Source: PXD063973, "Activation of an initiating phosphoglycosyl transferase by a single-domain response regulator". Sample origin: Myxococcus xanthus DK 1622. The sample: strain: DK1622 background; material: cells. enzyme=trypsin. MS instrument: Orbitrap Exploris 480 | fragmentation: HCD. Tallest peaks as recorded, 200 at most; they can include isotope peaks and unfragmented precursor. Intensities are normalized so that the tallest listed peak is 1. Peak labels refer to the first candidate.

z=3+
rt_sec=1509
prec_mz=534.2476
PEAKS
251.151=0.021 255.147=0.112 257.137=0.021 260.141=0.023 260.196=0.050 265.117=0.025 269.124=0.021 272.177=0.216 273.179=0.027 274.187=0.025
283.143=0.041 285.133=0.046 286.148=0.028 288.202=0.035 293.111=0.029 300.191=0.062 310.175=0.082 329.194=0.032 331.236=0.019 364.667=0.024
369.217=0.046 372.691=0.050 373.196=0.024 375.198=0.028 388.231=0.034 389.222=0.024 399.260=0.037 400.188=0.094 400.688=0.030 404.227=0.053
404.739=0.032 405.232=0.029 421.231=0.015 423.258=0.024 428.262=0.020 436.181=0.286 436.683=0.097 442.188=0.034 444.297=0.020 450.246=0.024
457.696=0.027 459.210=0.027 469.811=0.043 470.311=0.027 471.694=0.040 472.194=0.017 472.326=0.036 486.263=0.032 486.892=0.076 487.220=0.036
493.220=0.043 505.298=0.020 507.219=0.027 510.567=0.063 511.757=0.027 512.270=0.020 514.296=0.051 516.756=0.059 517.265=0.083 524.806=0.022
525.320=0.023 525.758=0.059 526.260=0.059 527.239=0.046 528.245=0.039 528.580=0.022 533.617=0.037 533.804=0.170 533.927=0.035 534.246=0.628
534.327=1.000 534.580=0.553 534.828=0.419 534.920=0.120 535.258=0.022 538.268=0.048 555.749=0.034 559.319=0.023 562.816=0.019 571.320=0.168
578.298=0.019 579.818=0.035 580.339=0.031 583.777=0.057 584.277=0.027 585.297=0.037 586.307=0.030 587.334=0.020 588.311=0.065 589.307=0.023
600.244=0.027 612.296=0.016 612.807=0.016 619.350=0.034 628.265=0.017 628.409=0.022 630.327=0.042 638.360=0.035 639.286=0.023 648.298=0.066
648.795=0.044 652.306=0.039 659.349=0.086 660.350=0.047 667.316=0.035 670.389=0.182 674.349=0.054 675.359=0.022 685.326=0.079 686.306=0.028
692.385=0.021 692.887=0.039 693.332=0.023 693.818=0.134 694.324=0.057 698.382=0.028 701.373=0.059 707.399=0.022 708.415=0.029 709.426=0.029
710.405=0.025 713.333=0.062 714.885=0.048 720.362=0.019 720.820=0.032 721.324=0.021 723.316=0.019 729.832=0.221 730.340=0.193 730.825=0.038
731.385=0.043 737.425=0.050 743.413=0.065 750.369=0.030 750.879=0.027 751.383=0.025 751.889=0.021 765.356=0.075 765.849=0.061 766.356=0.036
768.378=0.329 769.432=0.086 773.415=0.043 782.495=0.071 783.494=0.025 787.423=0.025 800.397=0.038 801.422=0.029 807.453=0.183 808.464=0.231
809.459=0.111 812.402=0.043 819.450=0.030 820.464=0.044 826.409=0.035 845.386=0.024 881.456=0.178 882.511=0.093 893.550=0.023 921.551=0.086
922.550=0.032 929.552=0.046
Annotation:
y2 +VR	274.187
y3 +N	388.231
y4 +E	517.265
y5 +A	588.311
y6 +A	659.349
y8²⁺ +D[Cation:Ca]A	442.188
y10²⁺ +AV	527.239
y11²⁺ +L	583.777
y12²⁺ +E	648.298
y13²⁺ +Y	729.832
y13³⁺	486.892
y14²⁺ +A	765.356
y14³⁺	510.567
y5-NH3²⁺	286.148
y12-H2O²⁺	639.286
y13-H2O²⁺	720.820
prec³⁺	534.246
prec³⁺ isotope	534.580
y11²⁺ isotope	584.277
y12²⁺ isotope	648.795
y6 isotope	660.350
y13-H2O²⁺ isotope	721.324
y13²⁺ isotope	730.340
What it could be:
- AAYELAVDAAAENVR with a calcium ion in place of two protons (+37.947 Da); the site is not settled (confidence 0.40)
- other (confidence 0.60)